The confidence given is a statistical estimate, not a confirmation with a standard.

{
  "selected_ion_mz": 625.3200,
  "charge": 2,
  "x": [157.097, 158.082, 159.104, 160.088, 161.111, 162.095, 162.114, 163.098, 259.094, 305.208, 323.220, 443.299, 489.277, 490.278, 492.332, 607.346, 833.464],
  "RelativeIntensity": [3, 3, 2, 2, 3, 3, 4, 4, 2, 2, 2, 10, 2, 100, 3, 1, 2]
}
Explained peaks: b5 at 833.464
Top candidate: (itraq8)-ITAENPDEG, 55%; else other, 45%

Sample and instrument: Material from Phaeodactylum tricornutum was analysed. Sample conditions: material: cells. The digest was prepared with trypsin. Mass spectrometer: LTQ Orbitrap Velos.